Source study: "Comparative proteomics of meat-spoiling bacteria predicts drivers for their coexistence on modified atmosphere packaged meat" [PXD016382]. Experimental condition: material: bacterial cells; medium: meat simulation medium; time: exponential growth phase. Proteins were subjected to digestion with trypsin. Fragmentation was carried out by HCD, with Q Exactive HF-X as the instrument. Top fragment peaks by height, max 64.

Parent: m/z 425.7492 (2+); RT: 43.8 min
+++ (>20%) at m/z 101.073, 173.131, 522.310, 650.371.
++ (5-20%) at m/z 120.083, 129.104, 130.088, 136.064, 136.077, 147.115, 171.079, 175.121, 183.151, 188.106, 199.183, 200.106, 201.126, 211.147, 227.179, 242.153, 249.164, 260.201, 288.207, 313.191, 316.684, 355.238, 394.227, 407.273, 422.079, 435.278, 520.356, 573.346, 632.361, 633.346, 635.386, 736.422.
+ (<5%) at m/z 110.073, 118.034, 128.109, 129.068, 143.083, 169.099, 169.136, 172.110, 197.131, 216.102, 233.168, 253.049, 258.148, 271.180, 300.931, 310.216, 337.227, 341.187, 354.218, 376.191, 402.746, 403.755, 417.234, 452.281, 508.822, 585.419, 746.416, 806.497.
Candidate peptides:
#1 SIQSFIR (almost certain)
PTMs: none
Calculated monoisotopic mass: 849.4709 Da
Mass error: +15.3 ppm
Bond coverage: 5 of 6
Precursor neutral mass: 849.484 Da
Peak identities:
- 101.07: imm. Q
- 120.08: imm. F
- 173.13: a2
- 175.12: y1
- 188.11: QS-CO internal
- 201.13: b2
- 216.10: QS internal
- 242.15: IQ internal
- 271.18: y2-NH3
- 288.21: y2
- 316.68: y5-H2O++
- 417.23: precursor-NH3++
- 435.28: y3
- 522.31: y4
- 632.36: y5-H2O
- 633.35: y5-NH3
- 650.37: y5